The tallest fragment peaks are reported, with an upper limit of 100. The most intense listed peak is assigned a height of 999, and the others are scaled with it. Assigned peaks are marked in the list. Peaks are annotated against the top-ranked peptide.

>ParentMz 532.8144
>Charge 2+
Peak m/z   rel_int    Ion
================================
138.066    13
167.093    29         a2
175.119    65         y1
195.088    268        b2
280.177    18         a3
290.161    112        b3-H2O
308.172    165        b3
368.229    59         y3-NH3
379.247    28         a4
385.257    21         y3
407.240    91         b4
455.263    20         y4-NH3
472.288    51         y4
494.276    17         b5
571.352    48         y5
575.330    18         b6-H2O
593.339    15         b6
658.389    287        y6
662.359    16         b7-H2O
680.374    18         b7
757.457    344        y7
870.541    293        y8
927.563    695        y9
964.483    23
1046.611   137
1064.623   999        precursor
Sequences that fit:
#1 HGLVSVSPLR	99%
Elemental formula: C47H81N15O13; Calculated monoisotopic mass: 1063.6138 Da; Cleavages seen: 8 of 9; Observed mass: 1063.614 Da; Order taken from the database: P8-L9

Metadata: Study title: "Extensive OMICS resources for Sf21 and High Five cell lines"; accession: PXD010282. The study's record names Spodoptera frugiperda and Trichoplusia ni. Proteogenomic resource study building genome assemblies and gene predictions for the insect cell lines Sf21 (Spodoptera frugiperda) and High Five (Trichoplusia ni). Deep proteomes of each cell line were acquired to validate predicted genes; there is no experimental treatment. Proteolysis: trypsin. The peak lists were processed by MaxQuant, which moves fragments of known charge to their 1+ m/z.